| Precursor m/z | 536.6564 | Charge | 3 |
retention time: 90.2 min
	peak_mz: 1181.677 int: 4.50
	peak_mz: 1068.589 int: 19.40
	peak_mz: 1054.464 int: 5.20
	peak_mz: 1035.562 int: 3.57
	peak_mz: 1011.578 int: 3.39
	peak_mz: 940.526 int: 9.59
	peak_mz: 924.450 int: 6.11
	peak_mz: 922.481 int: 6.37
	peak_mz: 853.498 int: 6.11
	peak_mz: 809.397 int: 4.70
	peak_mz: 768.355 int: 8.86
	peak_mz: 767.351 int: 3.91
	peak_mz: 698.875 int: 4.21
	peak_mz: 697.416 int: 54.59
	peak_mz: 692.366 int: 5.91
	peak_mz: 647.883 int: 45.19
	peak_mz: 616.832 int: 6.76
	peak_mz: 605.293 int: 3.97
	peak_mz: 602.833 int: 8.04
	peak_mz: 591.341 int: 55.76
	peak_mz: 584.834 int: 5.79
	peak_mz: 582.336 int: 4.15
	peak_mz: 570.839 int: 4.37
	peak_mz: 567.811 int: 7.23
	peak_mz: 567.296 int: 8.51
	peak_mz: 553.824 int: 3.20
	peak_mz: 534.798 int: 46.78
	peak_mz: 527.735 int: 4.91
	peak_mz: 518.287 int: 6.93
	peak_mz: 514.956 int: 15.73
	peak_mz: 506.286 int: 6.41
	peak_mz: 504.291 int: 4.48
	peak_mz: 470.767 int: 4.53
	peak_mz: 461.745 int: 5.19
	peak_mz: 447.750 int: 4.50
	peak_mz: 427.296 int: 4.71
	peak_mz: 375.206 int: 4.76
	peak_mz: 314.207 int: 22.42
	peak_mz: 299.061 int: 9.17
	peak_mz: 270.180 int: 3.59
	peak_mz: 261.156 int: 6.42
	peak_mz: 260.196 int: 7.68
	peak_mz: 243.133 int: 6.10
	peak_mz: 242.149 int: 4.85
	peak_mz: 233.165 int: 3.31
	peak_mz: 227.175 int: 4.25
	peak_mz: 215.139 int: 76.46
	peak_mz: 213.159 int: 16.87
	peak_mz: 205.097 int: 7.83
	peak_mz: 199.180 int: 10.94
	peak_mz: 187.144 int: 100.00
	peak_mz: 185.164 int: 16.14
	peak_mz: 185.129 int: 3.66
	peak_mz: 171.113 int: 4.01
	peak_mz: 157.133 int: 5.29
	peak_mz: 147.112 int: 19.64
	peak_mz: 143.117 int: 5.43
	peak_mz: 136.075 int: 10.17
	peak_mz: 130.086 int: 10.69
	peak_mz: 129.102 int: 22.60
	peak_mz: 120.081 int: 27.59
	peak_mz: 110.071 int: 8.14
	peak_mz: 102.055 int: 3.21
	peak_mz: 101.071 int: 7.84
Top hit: TLVLIGASGVGRSHIK (0.99)
Mods: none | Error: -2.8 ppm | Share of listed intensity explained: 71% | Cleavages seen: 10 of 15 | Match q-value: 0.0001 | Species: Homo sapiens
Interpreted peaks: y1 (147.112) | y2 (260.196) | y6 (697.416) | y8 (853.498) | y9 (940.526) | y9++ (470.767) | y10++ (506.286) | y11 (1068.589) | y11++ (534.798) | y12 (1181.677) | y12++ (591.341) | y13++ (647.883) | b2 (215.139) | b3 (314.207) | y1-H2O (129.102) | y1-NH3 (130.086) | y12-H2O++ (582.336) | a2 (187.144) | int. IG-CO (143.117) | int. IG (171.113) | int. LV-CO (185.164) | int. LI-CO (199.180) | int. LV (213.159) | int. LI (227.175) | int. IGA (242.149) | imm. H (110.071)

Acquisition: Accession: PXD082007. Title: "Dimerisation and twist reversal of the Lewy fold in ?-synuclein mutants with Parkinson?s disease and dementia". Origin (species): Homo sapiens. Sample conditions: material: brain; extract: sarkosyl-insoluble fraction; method: label-free LC-MS/MS, Q Exactive Plus. The proteins underwent trypsin digestion. Fragmentation used: HCD.